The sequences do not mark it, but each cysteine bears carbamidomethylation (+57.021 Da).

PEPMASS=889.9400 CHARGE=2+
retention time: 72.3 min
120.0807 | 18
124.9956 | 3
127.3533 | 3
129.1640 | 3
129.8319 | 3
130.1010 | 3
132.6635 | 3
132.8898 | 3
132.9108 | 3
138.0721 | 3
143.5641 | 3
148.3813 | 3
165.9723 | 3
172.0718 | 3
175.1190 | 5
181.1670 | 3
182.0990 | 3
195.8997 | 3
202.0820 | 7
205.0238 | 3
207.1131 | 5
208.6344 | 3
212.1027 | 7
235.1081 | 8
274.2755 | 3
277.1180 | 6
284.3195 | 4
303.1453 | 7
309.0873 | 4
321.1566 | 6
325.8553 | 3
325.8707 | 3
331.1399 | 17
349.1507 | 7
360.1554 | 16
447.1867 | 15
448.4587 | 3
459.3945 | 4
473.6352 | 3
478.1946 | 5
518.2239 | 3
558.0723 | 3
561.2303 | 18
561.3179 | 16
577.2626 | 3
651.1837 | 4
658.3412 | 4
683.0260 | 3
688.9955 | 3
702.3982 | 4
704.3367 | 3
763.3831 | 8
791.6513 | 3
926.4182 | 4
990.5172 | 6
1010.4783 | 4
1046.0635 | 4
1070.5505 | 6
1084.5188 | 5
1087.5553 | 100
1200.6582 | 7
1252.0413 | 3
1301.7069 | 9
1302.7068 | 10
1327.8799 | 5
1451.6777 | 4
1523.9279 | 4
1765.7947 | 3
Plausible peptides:
1. [+43.0058]-ASFETLPNISDLCLR [0.99]
Elemental formula: C76H123N21O26S
Theoretical neutral mass: 1777.8669 Da
Cleavages seen: 9 of 14
Protein: Mitochondrial fission regulator 1-like (MTFR1L, Q9H019)
Species: Homo sapiens
Precursor neutral mass: 1777.865 Da
Order taken from the database: A1-S2, N8-I9, S10-D11, L12-L14
Peak identities: imm. F = 120.0807; y1 = 175.1190; b2 = 202.0820; int(SF-CO) = 207.1131; int(PN) = 212.1027; int(SF) = 235.1081; int(FE) = 277.1180; a3 = 321.1566; b3-H2O = 331.1399; b3 = 349.1507; b4 = 478.1946; b5-H2O = 561.2303; y4 = 561.3179; y5-H2O = 658.3412; y6 = 763.3831; y8 = 990.5172; y9-NH3 = 1070.5505; y9 = 1087.5553; y10 = 1200.6582; y11 = 1301.7069; y11 iso1 = 1302.7068

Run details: The sample was prepared from Homo sapiens. Sample conditions: clinical group: histologically normal; time: adult; material: monocytes; extract: basic reversed-phase peptide fractionation; method: basic reversed-phase fractionation, LTQ Orbitrap Elite; fraction: 20. Proteolysis was carried out with trypsin. The method of fragmentation was HCD.